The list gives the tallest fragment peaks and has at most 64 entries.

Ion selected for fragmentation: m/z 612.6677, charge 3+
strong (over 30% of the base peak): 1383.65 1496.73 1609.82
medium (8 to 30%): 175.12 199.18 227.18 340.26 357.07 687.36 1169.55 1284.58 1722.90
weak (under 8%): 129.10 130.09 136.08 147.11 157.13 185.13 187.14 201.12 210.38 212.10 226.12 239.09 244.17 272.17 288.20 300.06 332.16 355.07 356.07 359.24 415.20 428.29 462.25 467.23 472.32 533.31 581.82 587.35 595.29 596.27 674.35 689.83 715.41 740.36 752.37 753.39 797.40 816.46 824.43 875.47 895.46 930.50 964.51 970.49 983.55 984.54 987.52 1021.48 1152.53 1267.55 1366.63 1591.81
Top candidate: LLLIVDSSKDREYER, 0.99
Theoretical neutral mass: 1834.9789 Da
Error: +1.3 ppm
Share of listed intensity explained: 77%
Backbone bonds with an ion: 10 of 14
Protein match: Putative ABC transporter permease (NCAV_1229, A0A2K5ARX2)
Protein's organism: Candidatus Nitrosocaldus
Order not shown by the fragments: S7-D10, Y13-E14
Fragment annotation: 136.08 immonium Y; 175.12 y1; 199.18 a2; 227.18 b2; 340.26 b3; 467.23 y3; 596.27 y4; 740.36 y12-NH3^2; 752.37 y5; 1152.53 y9-NH3; 1169.55 y9; 1267.55 y10-NH3; 1284.58 y10; 1366.63 y11-NH3; 1383.65 y11; 1496.73 y12; 1591.81 y13-H2O; 1609.82 y13; 1722.90 y14

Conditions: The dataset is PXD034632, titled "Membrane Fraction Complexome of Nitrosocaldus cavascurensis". Sample species: Candidatus Nitrosocaldus cavascurensis. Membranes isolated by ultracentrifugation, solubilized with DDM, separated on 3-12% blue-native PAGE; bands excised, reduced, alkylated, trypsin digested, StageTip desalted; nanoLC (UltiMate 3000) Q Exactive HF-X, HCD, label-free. Recorded for this sample: material: cell membrane fraction; medium: freshwater medium with 1 mM ammonium chloride and 1 mM pyruvate; setting: bioreactor batch culture at 68 °C, pH 7.0; extract: n-dodecyl-beta-D-maltoside solubilized membrane proteins, blue-native PAGE gel bands. The digestion used trypsin. Where isotope peaks gave a fragment's charge, it was converted to its singly charged m/z.